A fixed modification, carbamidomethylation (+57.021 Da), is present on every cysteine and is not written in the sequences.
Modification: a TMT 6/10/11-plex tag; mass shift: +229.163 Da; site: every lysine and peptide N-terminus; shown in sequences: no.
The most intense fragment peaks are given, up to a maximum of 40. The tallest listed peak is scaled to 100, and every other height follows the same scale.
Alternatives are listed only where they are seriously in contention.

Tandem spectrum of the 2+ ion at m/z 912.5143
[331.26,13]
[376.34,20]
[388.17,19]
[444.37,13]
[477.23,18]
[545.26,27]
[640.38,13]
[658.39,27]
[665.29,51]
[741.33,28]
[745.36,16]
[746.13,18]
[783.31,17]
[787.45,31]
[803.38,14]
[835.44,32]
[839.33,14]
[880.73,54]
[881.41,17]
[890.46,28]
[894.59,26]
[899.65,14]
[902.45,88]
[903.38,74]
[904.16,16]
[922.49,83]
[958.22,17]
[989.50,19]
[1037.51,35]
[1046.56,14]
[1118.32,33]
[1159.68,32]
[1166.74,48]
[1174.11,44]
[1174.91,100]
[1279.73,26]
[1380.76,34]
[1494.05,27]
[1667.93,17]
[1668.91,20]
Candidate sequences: {"TLTIQ[+0.9840]DSGIGMTK": "99%"}
Modifications: deamidation on Q5 | Intensity explained: 53% | Bonds covered: 11 of 12 | Observed mass: 1823.014 Da | Residues whose order the peaks leave open: G10-M11
Peak assignments: 331.26 -> b1, 376.34 -> y1, 444.37 -> b2, 477.23 -> y2, 545.26 -> b3, 640.38 -> b4-18 or y10^2+, 658.39 -> b4, 665.29 -> y4, 787.45 -> b5, 835.44 -> y6, 902.45 -> b6, 922.49 -> y7, 989.50 -> b7, 1037.51 -> y8, 1046.56 -> b8, 1159.68 -> b9, 1166.74 -> y9, 1279.73 -> y10, 1380.76 -> y11, 1494.05 -> y12

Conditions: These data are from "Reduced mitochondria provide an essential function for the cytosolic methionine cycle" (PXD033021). Derived from Paratrimastix pyriformis. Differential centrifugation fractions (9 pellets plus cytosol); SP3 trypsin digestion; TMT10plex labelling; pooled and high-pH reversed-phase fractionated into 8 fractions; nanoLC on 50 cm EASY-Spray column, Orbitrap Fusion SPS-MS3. Experimental condition: material: cells; tmt channels: differential centrifugation subcellular fractions (LOPIT). The digesting enzyme was trypsin. Acquisition: CID on Orbitrap Fusion. Fragment masses are of low resolution, good to about 0.5 m/z.